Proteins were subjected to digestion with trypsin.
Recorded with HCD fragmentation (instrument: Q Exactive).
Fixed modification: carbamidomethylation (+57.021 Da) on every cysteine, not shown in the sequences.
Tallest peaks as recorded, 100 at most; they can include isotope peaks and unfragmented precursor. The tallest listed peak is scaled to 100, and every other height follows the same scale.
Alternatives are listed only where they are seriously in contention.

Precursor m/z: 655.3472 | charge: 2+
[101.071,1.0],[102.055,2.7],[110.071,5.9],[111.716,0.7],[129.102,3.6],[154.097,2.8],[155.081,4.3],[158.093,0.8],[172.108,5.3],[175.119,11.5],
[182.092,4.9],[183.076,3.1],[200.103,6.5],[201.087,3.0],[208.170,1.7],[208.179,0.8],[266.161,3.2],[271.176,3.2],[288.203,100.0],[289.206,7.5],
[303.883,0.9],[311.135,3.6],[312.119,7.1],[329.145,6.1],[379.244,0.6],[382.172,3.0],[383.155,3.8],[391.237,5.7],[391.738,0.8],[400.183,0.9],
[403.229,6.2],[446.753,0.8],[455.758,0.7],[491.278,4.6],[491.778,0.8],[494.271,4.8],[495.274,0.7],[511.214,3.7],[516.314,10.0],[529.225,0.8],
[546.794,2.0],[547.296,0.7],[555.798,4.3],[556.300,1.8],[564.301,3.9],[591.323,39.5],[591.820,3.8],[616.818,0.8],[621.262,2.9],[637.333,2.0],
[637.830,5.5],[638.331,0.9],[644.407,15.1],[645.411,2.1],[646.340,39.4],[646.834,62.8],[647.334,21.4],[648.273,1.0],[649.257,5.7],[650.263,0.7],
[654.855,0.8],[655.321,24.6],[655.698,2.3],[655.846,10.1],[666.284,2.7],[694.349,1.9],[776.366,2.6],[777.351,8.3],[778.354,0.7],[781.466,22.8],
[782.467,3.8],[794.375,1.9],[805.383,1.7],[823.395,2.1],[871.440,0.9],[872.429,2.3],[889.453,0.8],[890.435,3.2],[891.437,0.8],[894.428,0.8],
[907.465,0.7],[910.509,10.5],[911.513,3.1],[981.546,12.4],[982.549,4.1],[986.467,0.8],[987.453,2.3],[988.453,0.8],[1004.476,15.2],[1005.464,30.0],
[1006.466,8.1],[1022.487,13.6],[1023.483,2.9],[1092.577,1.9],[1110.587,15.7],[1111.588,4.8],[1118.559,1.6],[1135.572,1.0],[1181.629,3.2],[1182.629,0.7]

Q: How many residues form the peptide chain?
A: 11 residues.

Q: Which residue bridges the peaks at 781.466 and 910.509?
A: Peak-to-peak difference 129.043; matches glutamate (E), residue mass 129.043.

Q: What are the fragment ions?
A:
mz,ion
101.071,a1+
102.055,Imm-E
110.071,Imm-H
158.093,y1-NH3+
172.108,a2+
175.119,y1+
182.092,b2-H2O+
183.076,b2-NH3+
200.103,b2+
201.087,internal AE
266.161,internal HK
271.176,y2-NH3+
288.203,y2+
289.206,y2+ M+1
311.135,b3-H2O+
312.119,b3-NH3+
329.145,b3+
379.244,internal HKI
382.172,b4-H2O+
383.155,b4-NH3+
391.237,y6++
391.738,y6++ M+1
400.183,b4+
403.229,y3+
446.753,y7-H2O++
455.758,y7++
491.278,y8++
491.778,y8++ M+1
494.271,internal HKID
495.274,internal HKID M+1
511.214,b5-H2O+
516.314,y4+
529.225,b5+
546.794,y9-H2O++
547.296,y9-H2O++ M+1
555.798,y9++
556.300,y9++ M+1
644.407,y5+
645.411,y5+ M+1
646.340,parent-H2O++
646.834,parent-NH3++
647.334,parent-NH3++ M+1
648.273,b6-H2O+
649.257,b6-NH3+
650.263,b6-NH3+ M+1
666.284,b6+
776.366,b7-H2O+
777.351,b7-NH3+
778.354,b7-NH3+ M+1
781.466,y6+
782.467,y6+ M+1
794.375,b7+
889.453,b8-H2O+
890.435,b8-NH3+
891.437,b8-NH3+ M+1
907.465,b8+
910.509,y7+
911.513,y7+ M+1
981.546,y8+
982.549,y8+ M+1
1004.476,b9-H2O+
1005.464,b9-NH3+
1006.466,b9-NH3+ M+1
1022.487,b9+
1023.483,b9+ M+1
1092.577,y9-H2O+
1110.587,y9+
1111.588,y9+ M+1
1135.572,b10+
1181.629,y10+
1182.629,y10+ M+1

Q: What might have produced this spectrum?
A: QAEAEHKIDLR (confidence 0.99)

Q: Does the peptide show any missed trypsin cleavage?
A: 1 missed, following K7.

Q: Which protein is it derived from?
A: Catechol O-methyltransferase domain-containing protein 1 (COMTD1, Q86VU5), residues 149 to 159.

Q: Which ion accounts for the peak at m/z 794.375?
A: The signal at m/z 794.375 is annotated b7+: the first 7 residues (QAEAEHK), charge 1+.

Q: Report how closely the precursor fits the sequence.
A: That is an error of +0.9 ppm, since the calculated m/z is 655.3466.